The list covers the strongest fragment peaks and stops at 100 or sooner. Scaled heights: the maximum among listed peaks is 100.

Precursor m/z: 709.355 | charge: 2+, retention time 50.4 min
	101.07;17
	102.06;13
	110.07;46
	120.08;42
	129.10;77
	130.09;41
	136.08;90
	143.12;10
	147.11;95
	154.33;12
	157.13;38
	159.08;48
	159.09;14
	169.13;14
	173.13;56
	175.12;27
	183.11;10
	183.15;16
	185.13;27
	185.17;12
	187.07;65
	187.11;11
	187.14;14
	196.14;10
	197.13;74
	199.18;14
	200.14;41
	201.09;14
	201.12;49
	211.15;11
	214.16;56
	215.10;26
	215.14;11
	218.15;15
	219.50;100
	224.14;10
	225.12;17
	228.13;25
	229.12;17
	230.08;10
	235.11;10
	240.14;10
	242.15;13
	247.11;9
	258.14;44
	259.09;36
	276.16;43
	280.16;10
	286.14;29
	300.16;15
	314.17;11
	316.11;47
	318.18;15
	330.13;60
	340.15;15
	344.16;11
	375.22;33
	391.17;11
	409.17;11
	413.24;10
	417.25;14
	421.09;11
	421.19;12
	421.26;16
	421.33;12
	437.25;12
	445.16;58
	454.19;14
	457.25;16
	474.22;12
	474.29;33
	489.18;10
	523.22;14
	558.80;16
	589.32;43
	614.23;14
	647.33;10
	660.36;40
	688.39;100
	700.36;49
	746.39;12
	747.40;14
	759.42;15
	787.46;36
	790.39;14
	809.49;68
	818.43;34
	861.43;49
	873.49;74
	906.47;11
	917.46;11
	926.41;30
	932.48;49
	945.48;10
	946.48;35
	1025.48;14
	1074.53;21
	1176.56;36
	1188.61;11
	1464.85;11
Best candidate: QLDNC(+57.02)VVDVVEK
Reliability: near certain, 99%
Alternatives: none
Chemical formula: C59H100N16O22S
Bond coverage: 8 of 11
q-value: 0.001
Protein's organism: Drosophila melanogaster
Observed mass: 1416.695 Da
Order not shown by the fragments: Q1-L2, D3-C5
Ions assigned: 147.11 = y1+ | 276.16 = y2+ | 375.22 = y3+ | 474.29 = y4+ | 589.32 = y5+ | 688.39 = y6+ | 787.46 = y7+ | 1176.56 = y10+ | 242.15 = b2+ | 129.10 = y1-H2O+ | 130.09 = y1-NH3+ | 258.14 = y2-H2O+ | 224.14 = b2-H2O+ | 225.12 = b2-NH3+ | 340.15 = b3-NH3+ | 454.19 = b4-NH3+ | 614.23 = b5-NH3+ | 926.41 = b8-H2O+ | 1025.48 = b9-H2O+ | 101.07 = a1+ | 214.16 = a2+ | 314.17 = VVD internal | 489.18 = DNC(+57.02)V internal | 102.06 = immonium E

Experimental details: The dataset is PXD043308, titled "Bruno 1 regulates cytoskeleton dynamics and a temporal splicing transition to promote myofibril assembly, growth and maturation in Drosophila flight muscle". The sample was sourced from Drosophila melanogaster. Sample details: material: flight muscle. Proteolytic enzyme: trypsin. Mass spectrometer: Q Exactive HF. Fragmentation method: HCD.